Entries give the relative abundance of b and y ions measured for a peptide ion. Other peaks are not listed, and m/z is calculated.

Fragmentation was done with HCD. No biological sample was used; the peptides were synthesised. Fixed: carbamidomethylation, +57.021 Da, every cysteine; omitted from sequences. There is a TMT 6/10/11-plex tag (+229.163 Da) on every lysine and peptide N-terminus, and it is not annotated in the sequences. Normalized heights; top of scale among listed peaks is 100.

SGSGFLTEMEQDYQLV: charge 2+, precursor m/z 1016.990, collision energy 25
118.086/6.67 y1
231.170/14.66 y2
359.229/13.33 y3
461.256/6.67 b3
665.346/21.34 b5
778.430/85.35 b6
879.477/54.65 b7
1008.520/100.00 b8
1139.560/74.67 b9
1268.603/62.66 b10
1396.662/27.99 b11
1511.689/42.68 b12
1674.752/21.34 b13

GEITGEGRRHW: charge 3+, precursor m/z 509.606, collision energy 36
205.097/18.99 y1
287.192/10.00 b1
342.156/22.00 y2
356.194/54.00 y5++
416.234/100.00 b2
498.257/10.00 y3
515.280/18.01 b8++
529.318/64.01 b3
556.291/15.00 y9++
593.331/58.98 b9++
630.366/24.00 b4
687.387/39.99 b5
816.430/41.99 b6
1029.553/7.00 b8

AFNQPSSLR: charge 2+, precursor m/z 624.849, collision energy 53
175.119/91.99 y1
288.203/10.00 y2
301.207/100.00 b1
375.235/6.00 y3
448.276/45.00 b2
462.267/2.00 y4
559.320/8.00 y5
562.319/33.01 b3
687.378/1.00 y6
690.377/9.00 b4
801.421/1.00 y7

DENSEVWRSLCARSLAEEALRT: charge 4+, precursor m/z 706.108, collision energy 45
120.066/8.00 y1
276.167/13.00 y2
345.197/48.00 b1
389.251/9.00 y3
460.288/35.01 y4
474.240/40.99 b2
578.309/5.00 y15+++
588.283/58.98 b3
589.330/30.00 y5
611.635/10.00 b13+++
623.307/17.00 b8++
640.335/7.00 y16+++
666.823/11.00 b9++
673.358/7.00 y17+++
675.315/64.01 b4
688.851/5.00 y12++
702.020/6.00 b16+++
718.373/22.00 y6
723.365/11.00 b10++
745.034/29.00 b17+++
745.383/39.99 y19+++
788.048/34.01 b18+++
788.909/15.00 y14++
789.410/58.01 y7
803.380/18.99 b11++
804.357/100.00 b5
811.727/17.00 b19+++
826.412/10.00 y21+++
838.899/12.00 b12++
849.422/7.00 b20+++
901.455/22.00 b21+++
902.494/11.00 y8
903.426/33.01 b6
960.465/7.00 b14++
989.526/23.00 y9
1089.505/12.00 b7